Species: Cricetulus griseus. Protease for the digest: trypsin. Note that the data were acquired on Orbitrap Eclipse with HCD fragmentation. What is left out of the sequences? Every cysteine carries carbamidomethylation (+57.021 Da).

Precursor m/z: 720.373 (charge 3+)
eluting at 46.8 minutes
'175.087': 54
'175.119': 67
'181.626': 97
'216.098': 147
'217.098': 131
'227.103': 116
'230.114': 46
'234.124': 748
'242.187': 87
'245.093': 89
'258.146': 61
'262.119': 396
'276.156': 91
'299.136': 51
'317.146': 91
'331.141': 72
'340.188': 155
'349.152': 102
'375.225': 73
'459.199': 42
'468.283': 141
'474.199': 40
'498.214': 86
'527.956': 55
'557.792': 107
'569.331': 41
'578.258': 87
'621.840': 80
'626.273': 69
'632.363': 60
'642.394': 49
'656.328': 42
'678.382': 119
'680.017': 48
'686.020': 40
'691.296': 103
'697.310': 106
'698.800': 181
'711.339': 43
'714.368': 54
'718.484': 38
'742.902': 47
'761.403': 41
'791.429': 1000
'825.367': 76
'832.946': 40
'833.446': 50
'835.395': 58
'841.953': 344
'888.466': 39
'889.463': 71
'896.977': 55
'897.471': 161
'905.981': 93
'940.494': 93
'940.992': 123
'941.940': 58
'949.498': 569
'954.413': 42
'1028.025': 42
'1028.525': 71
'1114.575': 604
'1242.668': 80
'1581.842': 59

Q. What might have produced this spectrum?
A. NFSQTPELKPQQEGSIVEK (almost certain, 99%)

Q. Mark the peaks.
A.
y2: 276.156
y3: 375.225
y6: 632.363
y7: 761.403
y8: 889.463
y10: 1114.575
y10 2+: 557.792
y11: 1242.668
y11 2+: 621.840
y12 2+: 678.382
y13 2+: 742.902
y14: 1581.842
y14 2+: 791.429
y15 2+: 841.953
y16 2+: 905.981
y17 2+: 949.498
b2: 262.119
b3: 349.152
b5: 578.258
y2-H2O: 258.146
y15-H2O 2+: 832.946
y15-NH3 2+: 833.446
y16-H2O 2+: 896.977
y16-NH3 2+: 897.471
y17-H2O 2+: 940.494
y17-NH3 2+: 940.992
b2-NH3: 245.093
b3-H2O: 331.141
b4-H2O: 459.199
a2: 234.124
parent-H2O 3+: 714.368
int SQ: 216.098
int PE: 227.103
int QT: 230.114
int LK: 242.187
int SQT-H2O: 299.136
int SQT: 317.146
int PEL: 340.188
int PELK: 468.283

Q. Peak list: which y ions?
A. y2, y3, y6, y7, y8, y10, y11, y12, y13, y14, y15, y16 and y17.